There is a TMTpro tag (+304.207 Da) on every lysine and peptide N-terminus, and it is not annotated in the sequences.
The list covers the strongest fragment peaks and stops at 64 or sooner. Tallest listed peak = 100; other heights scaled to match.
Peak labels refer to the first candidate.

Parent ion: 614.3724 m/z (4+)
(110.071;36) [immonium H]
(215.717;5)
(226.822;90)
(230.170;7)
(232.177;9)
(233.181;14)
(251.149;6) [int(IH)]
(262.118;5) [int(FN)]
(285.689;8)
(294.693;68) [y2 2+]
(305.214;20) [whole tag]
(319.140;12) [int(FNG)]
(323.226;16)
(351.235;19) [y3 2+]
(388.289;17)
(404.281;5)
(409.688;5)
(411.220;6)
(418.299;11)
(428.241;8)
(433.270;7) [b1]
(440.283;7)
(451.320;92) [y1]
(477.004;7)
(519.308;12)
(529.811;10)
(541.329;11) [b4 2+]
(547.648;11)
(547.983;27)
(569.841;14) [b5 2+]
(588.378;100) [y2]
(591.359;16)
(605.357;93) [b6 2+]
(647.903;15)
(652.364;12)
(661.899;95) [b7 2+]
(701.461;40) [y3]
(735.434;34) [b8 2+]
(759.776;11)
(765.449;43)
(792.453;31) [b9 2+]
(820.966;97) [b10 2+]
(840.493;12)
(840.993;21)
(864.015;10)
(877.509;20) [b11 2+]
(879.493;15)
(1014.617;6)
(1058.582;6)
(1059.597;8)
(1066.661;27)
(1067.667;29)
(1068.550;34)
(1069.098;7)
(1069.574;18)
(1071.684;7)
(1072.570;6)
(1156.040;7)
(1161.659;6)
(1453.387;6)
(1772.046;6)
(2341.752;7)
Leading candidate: QKESGAIFNGIIHK - 99%
PTMs: only the fixed ones
Chemical formula: C93[13C]21H187N23[15N]6O29
Calculated monoisotopic mass: 2453.4576 Da
Precursor mass error: +1.2 ppm
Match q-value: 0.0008
Observed mass: 2453.460 Da
Residues whose order the peaks leave open: K2-S4

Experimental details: Cleaved with trypsin. Instrument used: Orbitrap Fusion Lumos.